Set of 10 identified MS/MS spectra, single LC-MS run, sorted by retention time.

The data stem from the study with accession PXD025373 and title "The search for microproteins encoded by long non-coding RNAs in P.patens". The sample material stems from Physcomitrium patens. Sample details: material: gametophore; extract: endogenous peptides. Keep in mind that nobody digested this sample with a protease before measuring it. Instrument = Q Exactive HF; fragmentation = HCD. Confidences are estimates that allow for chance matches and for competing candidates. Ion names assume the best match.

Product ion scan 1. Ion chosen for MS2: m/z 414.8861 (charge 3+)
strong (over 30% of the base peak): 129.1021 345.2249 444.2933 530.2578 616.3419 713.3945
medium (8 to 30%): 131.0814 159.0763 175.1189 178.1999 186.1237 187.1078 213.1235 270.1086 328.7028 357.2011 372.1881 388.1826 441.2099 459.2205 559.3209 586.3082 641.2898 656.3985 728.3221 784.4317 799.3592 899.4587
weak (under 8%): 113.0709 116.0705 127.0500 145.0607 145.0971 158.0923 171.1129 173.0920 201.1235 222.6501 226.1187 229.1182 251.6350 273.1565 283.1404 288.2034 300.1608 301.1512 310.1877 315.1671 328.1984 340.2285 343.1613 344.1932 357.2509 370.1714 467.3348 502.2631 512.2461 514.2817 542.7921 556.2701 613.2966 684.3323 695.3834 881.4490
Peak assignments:
y1 +R: 175.1189
y2 +L: 288.2034
y3 +G: 345.2249
y4 +V: 444.2933
y4++: 222.6501
y5 +D: 559.3209
y6 +G: 616.3419
y7 +P: 713.3945
y7++: 357.2011
y8 +A: 784.4317
y9 +D: 899.4587
y10++ +K: 514.2817
y11++ +G: 542.7921
y12++ +S: 586.3082
b2 +AS: 159.0763
b4 +GK: 344.1932
b5 +D: 459.2205
b6 +A: 530.2578
b8 +PG: 684.3323
b9 +D: 799.3592
y1-NH3: 158.0923
y3-NH3: 328.1984
y6-NH3++: 300.1608
y7-H2O: 695.3834
y9-H2O: 881.4490
b5-H2O: 441.2099
b6-H2O: 512.2461
a2: 131.0814
a6: 502.2631
SG-H2O internal: 127.0500
SG internal: 145.0607
GL internal: 171.1129
GK internal: 186.1237
APG internal: 226.1187
PGD internal: 270.1086
SGK internal: 273.1565
GKD internal: 301.1512
KDA internal: 315.1671
GKDA internal: 372.1881
SGKD internal: 388.1826
Putative peptide: ASGKDAPGDVGLR
P(correct): 0.99

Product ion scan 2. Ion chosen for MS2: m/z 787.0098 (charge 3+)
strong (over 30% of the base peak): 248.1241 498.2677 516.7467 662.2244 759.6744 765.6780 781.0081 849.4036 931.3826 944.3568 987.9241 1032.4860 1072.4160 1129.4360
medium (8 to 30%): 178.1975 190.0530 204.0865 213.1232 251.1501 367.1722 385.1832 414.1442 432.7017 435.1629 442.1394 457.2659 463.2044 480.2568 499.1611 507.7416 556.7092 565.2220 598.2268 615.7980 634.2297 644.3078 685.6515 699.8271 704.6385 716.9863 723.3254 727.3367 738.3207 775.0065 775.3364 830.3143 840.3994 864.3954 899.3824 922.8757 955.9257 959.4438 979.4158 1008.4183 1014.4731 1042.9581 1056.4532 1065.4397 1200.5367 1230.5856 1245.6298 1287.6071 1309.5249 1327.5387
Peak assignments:
y2 +TQ: 248.1241
y3 +H: 385.1832
y4 +I: 498.2677
y6 +ND: 727.3367
y7 +H: 864.3954
y7++: 432.7017
y9 +PA: 1032.4860
y9++: 516.7467
y11 +PT: 1230.5856
y11++: 615.7980
y12 +G: 1287.6071
y12++: 644.3078
y16++: 849.4036
y18++ +GY: 959.4438
y19+++ +H: 685.6515
b1 +[Acetyl]-M[Oxidation]: 190.0530
b3 +DH: 442.1394
b4 +G: 499.1611
b5 +Y: 662.2244
b7 +PA: 830.3143
b8 +N: 944.3568
b9 +Q: 1072.4160
b10 +G: 1129.4360
b10++: 565.2220
b12 +PT: 1327.5387
b17++: 931.3826
b18++ +I: 987.9241
b19++ +H: 1056.4532
y3-H2O: 367.1722
y4-H2O: 480.2568
y9-H2O: 1014.4731
y9-H2O++: 507.7416
y13-NH3++: 699.8271
y16-H2O++: 840.3994
b4-CH4SO: 435.1629
b5-CH4SO: 598.2268
b9-CH4SO: 1008.4183
b10-CH4SO: 1065.4397
b10-NH3++: 556.7092
b12-H2O: 1309.5249
b17-NH3++: 922.8757
b18-NH3++: 979.4158
a3: 414.1442
a5: 634.2297
precursor-CH4SO+++: 765.6780
precursor-H2O+++: 781.0081
IH internal: 251.1501
Putative peptide: [Acetyl]-M[Oxidation]DHGYPANQGPTPAHNDIHTQ
P(correct): 0.99

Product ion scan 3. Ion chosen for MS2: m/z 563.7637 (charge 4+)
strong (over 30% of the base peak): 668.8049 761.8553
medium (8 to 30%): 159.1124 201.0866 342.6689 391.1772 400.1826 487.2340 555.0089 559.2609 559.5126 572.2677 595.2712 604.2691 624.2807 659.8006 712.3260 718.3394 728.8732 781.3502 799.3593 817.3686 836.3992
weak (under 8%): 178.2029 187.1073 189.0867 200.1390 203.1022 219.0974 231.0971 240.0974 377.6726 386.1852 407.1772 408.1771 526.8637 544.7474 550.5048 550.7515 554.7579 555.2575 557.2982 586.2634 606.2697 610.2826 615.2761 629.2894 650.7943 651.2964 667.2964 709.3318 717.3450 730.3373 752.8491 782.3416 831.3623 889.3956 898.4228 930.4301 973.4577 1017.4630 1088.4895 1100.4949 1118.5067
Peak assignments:
y2 +EA: 219.0974
y4 +ST: 407.1772
y8: 836.3992
y9 +H: 973.4577
y9++: 487.2340
y10 +D: 1088.4895
y10++: 544.7474
y11++ +T: 595.2712
y12++ +F: 668.8049
y13++ +V: 718.3394
y14++ +S: 761.8553
b2 +AK: 200.1390
b5 +EQD: 572.2677
b6 +G: 629.2894
b7 +T: 730.3373
b8 +S: 817.3686
y2-H2O: 201.0866
y11-H2O++: 586.2634
y12-H2O++: 659.8006
y13-H2O++: 709.3318
y14-H2O++: 752.8491
y17-H2O++: 889.3956
b7-H2O: 712.3260
b8-H2O: 799.3593
b8-H2O++: 400.1826
b9-H2O: 898.4228
precursor-H2O++++: 559.2609
precursor-NH3++++: 559.5126
SV-CO internal: 159.1124
SV internal: 187.1073
TS internal: 189.0867
TE-CO internal: 203.1022
TE internal: 231.0971
Putative peptide: AKEQDGTSVFTDHSDKVSTEA
P(correct): 0.99

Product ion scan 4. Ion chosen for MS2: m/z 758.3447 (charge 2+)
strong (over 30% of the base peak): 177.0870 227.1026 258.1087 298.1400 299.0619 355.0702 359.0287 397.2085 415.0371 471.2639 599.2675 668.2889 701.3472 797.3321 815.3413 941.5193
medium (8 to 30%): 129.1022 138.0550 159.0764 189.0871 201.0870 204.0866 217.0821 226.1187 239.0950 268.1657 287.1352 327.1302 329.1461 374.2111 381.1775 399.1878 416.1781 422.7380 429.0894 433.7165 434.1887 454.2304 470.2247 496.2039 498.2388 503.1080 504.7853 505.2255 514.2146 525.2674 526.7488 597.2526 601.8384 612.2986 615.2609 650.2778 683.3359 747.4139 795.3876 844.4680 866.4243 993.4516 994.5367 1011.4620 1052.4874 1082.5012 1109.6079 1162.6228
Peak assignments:
y2 +SA: 177.0870
y5 +EGA: 434.1887
y6 +A: 505.2255
y8 +PV: 701.3472
b2 +DT: 217.0821
b5 +PEA: 514.2146
b6 +T: 615.2609
b8 +AE: 815.3413
b10 +PV: 1011.4620
b11 +A: 1082.5012
y2-H2O: 159.0764
y4-H2O: 287.1352
y5-H2O: 416.1781
y8-H2O: 683.3359
b5-H2O: 496.2039
b6-H2O: 597.2526
b7-H2O: 668.2889
b8-H2O: 797.3321
b10-H2O: 993.4516
a2: 189.0871
AEG internal: 258.1087
PVA internal: 268.1657
PEA internal: 298.1400
AEGA internal: 329.1461
TPEA internal: 399.1878
PVAEG internal: 454.2304
PEATA internal: 470.2247
PVAEGA internal: 525.2674
PEATAE internal: 599.2675
Putative peptide: DTPEATAEPVAEGASA
P(correct): 0.90
Probable co-eluting peptide: KDPPPPPPPAPAPAPPPPRPPPS, charge 3, m/z 757.75; its peaks: y4 397.2085, y7 747.4139, y8 844.4680, y9 941.5193, b10 994.5367, y11 1109.6079, b12 1162.6228

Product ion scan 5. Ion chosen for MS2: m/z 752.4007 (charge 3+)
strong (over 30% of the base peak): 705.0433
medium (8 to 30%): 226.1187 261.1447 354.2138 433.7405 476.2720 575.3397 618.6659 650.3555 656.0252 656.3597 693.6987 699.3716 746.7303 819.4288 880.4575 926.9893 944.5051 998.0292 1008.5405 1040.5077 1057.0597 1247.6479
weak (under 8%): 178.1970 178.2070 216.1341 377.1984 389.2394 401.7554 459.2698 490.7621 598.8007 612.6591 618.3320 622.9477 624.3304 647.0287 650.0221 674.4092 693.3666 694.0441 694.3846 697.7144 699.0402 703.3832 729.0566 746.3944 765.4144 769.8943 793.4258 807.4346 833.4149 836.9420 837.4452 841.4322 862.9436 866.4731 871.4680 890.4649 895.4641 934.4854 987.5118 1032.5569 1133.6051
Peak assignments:
y2 +IE: 261.1447
y3 +K: 389.2394
y4 +S: 476.2720
y5 +V: 575.3397
y6 +V: 674.4092
y7++ +K: 401.7554
y8++ +D: 459.2698
y9 +D: 1032.5569
y10 +T: 1133.6051
y11 +N: 1247.6479
y11++: 624.3304
y15++: 793.4258
y16++ +S: 836.9420
y17++ +S: 880.4575
y18++ +K: 944.5051
y20++ +PQ: 1057.0597
y20+++: 705.0433
b10: 895.4641
b11 +I: 1008.5405
b18++: 890.4649
b20++ +SK: 998.0292
precursor-H2O+++: 746.3944
precursor-NH3+++: 746.7303
GPA internal: 226.1187
PQK internal: 354.2138
y16++ isotope: 837.4452
Putative peptide: AAPQKSSGPAINTDDKVVSKIE
P(correct): 0.99

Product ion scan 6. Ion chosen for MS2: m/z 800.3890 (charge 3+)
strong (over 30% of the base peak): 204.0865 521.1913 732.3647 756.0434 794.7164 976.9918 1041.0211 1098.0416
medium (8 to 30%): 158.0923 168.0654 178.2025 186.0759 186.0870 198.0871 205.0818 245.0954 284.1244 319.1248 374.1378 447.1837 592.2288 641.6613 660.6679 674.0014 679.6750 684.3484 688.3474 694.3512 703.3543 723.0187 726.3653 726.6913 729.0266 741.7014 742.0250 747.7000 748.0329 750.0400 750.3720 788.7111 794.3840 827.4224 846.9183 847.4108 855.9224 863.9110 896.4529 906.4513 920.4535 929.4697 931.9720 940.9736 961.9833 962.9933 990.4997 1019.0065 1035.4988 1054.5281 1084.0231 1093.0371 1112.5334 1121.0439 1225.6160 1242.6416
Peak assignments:
y2 +AD: 205.0818
y3 +N: 319.1248
y4 +Q: 447.1837
y17++: 929.4697
y22++: 1121.0439
y22+++: 747.7000
b18++: 863.9110
b19++ +L: 920.4535
b20++ +L: 976.9918
b21++ +Q: 1041.0211
b22++ +N: 1098.0416
y20-NH3++: 1035.4988
y21-NH3++: 1084.0231
y22-NH3++: 1112.5334
b3-H2O: 198.0871
precursor-H2O+++: 794.3840
precursor-NH3+++: 794.7164
y22+++ isotope: 748.0329
Putative peptide: ASGPGGDGAERTARKADELLQNAD
P(correct): 0.90

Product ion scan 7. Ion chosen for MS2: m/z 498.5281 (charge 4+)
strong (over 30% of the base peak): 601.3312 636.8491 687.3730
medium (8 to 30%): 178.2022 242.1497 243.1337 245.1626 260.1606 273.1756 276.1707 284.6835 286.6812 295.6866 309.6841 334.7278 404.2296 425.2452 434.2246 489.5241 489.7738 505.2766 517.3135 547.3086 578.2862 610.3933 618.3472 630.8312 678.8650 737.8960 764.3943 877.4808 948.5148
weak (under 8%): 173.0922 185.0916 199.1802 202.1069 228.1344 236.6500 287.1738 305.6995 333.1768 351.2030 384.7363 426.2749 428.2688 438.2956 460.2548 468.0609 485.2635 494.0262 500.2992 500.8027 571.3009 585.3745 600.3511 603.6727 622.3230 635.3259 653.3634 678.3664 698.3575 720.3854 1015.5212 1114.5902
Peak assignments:
y2 +QL: 260.1606
y8++: 500.2992
y10++ +SD: 601.3312
y11++ +A: 636.8491
y12++ +T: 687.3730
y13++ +T: 737.8960
b2 +FK: 276.1707
b3 +Q: 404.2296
b4 +I: 517.3135
b5++ +T: 309.6841
b8 +TAS: 877.4808
y2-H2O: 242.1497
y2-NH3: 243.1337
y12-H2O++: 678.3664
y12-NH3++: 678.8650
b5-H2O: 600.3511
b6-H2O++: 351.2030
precursor-H2O++++: 494.0262
TA internal: 173.0922
NL internal: 228.1344
y8++ isotope: 500.8027
Putative peptide: FKQITTASDNLRKEVQL
P(correct): 0.99

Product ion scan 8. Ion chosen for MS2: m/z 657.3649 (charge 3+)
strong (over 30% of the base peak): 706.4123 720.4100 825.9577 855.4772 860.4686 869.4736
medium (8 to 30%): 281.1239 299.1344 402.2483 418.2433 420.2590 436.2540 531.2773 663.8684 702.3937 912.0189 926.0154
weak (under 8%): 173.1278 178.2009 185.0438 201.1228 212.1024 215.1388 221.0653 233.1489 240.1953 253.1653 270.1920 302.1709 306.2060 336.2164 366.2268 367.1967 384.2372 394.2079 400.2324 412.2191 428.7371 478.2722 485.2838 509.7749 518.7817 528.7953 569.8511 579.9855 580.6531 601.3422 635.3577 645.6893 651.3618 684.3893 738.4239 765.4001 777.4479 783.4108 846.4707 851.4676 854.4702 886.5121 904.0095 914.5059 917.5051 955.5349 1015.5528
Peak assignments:
y2 +IT: 233.1489
y5 +PNS: 531.2773
y9: 914.5059
y10 +T: 1015.5528
b2 +LR: 270.1920
b5 +PFS: 601.3422
b6 +T: 702.3937
b8++ +PG: 428.7371
b9 +V: 955.5349
b9++: 478.2722
b10++ +T: 528.7953
b12++ +GR: 635.3577
b13++ +G: 663.8684
b14++ +I: 720.4100
b16++ +PN: 825.9577
b17++ +S: 869.4736
b18++ +I: 926.0154
y2-H2O: 215.1388
y3-H2O: 302.1709
b2-NH3: 253.1653
b6-H2O: 684.3893
b17-H2O++: 860.4686
b18-NH3++: 917.5051
precursor-H2O+++: 651.3618
VT-CO internal: 173.1278
VT internal: 201.1228
PN internal: 212.1024
PNS-H2O internal: 281.1239
PNS internal: 299.1344
GRGI internal: 384.2372
IPNS internal: 412.2191
Putative peptide: LRPFSTPGVTGRGIPNSIT
P(correct): 0.99

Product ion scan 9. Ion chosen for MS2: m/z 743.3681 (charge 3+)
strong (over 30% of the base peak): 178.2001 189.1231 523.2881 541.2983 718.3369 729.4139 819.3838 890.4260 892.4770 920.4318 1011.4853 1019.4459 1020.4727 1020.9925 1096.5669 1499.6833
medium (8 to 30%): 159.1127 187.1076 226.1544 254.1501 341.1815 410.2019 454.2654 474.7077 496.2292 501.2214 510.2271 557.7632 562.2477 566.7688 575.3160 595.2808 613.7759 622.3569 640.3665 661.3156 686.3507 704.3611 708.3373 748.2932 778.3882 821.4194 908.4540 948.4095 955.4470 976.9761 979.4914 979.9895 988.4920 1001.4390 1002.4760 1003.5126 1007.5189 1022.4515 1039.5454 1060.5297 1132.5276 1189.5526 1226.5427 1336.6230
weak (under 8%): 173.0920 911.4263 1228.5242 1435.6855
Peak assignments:
y2 +VA: 189.1231
y7: 729.4139
y8 +Y: 892.4770
y9 +F: 1039.5454
y10 +G: 1096.5669
b2 +AT: 173.0920
b10: 948.4095
b10++: 474.7077
b11 +A: 1019.4459
b11++: 510.2271
b12 +L: 1132.5276
b12++: 566.7688
b13 +G: 1189.5526
b13++: 595.2808
b14 +F: 1336.6230
b15 +Y: 1499.6833
b18++ +PKD: 920.4318
b19++ +I: 976.9761
b3-H2O: 254.1501
b11-CH4SO: 955.4470
b11-H2O: 1001.4390
b11-H2O++: 501.2214
b12-H2O++: 557.7632
b15-CH4SO: 1435.6855
b18-H2O++: 911.4263
b20-H2O++: 1011.4853
SV-CO internal: 159.1127
SV internal: 187.1076
PK internal: 226.1544
PKD internal: 341.1815
PKDI internal: 454.2654
PKDIS internal: 541.2983
PKDISV internal: 640.3665
Putative peptide: ATVKM[Oxidation]GGDDGALGFYPKDISVA
P(correct): 0.90

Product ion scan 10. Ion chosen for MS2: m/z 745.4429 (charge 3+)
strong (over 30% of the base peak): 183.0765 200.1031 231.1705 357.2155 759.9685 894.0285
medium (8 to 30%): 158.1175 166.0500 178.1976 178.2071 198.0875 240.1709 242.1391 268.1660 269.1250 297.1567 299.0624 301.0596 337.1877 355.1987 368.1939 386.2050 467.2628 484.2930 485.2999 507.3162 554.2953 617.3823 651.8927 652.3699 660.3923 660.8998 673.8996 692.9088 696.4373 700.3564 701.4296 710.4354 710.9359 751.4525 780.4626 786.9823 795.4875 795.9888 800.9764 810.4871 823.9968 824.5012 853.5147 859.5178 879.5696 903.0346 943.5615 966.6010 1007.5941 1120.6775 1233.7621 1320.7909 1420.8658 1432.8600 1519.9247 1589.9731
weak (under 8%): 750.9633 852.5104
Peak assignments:
y2 +VL: 231.1705
b2 +AQ: 200.1031
b3 +P: 297.1567
b5 +GI: 467.2628
b6 +S: 554.2953
b13++: 660.3923
b14 +L: 1432.8600
b17++ +SVV: 859.5178
b2-NH3: 183.0765
b16-H2O++: 800.9764
PGI internal: 268.1660
PGIS internal: 355.1987
SVVA internal: 357.2155
Putative peptide: AQPGISPSLKNLLLSVVAGGTVL
P(correct): 0.90